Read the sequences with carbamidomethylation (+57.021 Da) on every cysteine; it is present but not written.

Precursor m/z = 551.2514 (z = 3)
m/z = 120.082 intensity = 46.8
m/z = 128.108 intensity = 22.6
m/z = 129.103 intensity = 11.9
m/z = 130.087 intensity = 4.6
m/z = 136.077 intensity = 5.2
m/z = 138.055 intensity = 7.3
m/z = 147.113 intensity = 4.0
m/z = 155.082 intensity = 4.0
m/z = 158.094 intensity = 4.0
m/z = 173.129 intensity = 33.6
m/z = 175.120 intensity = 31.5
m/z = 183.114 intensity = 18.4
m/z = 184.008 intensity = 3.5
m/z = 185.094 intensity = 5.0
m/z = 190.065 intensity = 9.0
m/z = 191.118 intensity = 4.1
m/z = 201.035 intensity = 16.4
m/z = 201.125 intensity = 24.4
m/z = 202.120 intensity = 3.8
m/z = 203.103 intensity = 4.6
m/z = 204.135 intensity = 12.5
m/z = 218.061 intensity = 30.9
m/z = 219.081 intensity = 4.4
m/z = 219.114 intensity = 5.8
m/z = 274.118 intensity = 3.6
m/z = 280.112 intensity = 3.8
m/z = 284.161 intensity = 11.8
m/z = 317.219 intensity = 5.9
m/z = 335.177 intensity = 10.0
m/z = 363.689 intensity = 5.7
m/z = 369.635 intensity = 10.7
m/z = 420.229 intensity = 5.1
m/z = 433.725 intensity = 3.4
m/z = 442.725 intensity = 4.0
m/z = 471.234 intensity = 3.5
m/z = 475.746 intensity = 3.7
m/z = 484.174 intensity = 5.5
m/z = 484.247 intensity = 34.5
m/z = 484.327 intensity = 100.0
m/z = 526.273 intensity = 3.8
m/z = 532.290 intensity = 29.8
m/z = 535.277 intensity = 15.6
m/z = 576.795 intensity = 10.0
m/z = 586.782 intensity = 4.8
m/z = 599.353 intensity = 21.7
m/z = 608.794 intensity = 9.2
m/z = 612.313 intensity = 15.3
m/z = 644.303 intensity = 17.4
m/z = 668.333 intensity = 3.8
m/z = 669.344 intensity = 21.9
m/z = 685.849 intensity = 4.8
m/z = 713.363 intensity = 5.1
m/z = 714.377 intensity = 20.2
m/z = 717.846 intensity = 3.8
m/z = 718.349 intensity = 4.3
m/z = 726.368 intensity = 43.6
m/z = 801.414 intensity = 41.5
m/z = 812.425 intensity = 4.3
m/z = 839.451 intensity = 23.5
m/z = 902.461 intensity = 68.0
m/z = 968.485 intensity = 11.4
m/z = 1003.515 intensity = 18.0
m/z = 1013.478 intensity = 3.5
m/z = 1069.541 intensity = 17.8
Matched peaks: imm. F at 120.082; y7 at 726.368; y1 at 175.120; b2 at 218.061; y5 at 532.290; y8 at 839.451; y6 at 669.344; y10 at 1069.541; y12^2 at 644.303; y10^2 at 535.277; y12-CH4SO^2 at 612.313; y9 at 968.485; y11-CH4SO^2 at 576.795; y6^2 at 335.177; y11^2 at 608.794; a2 at 190.065; y7^2 at 363.689; y8^2 at 420.229; y13-CH4SO^2 at 685.849; y13^2 iso1 at 718.349; y1-NH3 at 158.094; y13^2 at 717.846; y10-H2O^2 at 526.273; y9-H2O^2 at 475.746
Assignment: GCFAM[+15.9949]TELGHGSNVR
ID confidence: 99%
Modifications: oxidation on M5
Calculated monoisotopic mass: 1650.7243 Da
Bonds covered: 10 of 14

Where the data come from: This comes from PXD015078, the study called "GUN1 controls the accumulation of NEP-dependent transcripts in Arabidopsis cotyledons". This one is from Arabidopsis thaliana. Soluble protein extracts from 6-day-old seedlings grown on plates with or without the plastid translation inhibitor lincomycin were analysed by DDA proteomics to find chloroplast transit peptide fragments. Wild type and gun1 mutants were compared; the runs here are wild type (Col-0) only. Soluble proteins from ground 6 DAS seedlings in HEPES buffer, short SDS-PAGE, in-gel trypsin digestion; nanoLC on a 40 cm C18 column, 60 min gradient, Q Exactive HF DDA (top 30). Recorded for this sample: strain: Col-0; genotype: wild type; material: seedlings (cotyledons); treatment: none (no lincomycin); time: 6 days after sowing; extract: soluble protein fraction. The proteins were cleaved with trypsin.